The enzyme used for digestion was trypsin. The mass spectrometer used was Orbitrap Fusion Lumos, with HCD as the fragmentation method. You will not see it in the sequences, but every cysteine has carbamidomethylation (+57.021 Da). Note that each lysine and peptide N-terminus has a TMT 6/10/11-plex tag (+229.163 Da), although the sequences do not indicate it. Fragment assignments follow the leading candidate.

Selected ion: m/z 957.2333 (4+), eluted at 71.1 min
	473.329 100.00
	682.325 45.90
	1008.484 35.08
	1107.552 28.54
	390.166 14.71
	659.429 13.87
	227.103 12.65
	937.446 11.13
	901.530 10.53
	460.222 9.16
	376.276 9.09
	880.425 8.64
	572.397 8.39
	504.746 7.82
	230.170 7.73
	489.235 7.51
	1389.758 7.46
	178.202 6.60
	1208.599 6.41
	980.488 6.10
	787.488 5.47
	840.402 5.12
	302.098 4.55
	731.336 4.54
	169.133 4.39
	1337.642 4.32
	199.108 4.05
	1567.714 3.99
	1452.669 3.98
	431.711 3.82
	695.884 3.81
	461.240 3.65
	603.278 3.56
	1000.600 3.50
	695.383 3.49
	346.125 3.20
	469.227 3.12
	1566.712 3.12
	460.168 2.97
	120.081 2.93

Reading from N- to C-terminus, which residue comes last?
Residue: lysine (K).

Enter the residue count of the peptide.
Its length is 31 residues.

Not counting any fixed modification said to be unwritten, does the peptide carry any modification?
No.

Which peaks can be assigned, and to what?
120.08: Imm-F, 199.11: internal PT, 227.10: internal PE, 230.17: cleaved tag, 302.10: internal DDA, 346.13: internal TED, 376.28: y1, 390.17: internal PEY, 460.17: internal TEDN, 473.33: y2, 489.24: internal VPEY, 572.40: y3, 603.28: internal PEYVN, 659.43: y4, 682.33: b4, 695.38: y10++, 695.88: y10++ isotope, 731.34: internal PEYVNQ, 787.49: y5, 880.43: b6, 901.53: y6, 937.45: b7, 980.49: a8, 1000.60: y7, 1008.48: b8, 1107.55: b9, 1208.60: b10, 1337.64: b11, 1389.76: y10, 1452.67: b12, 1566.71: b13, 1567.71: b13 isotope

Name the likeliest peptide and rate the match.
YSSDPTGAVTEDNIDDAFLPVPEYVNQSVPK 99%

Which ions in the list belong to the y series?
y1, y2, y3, y4, y5, y6, y7 and y10.

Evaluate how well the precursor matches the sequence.
m/z (calc) = 957.2332; error = +0.1 ppm.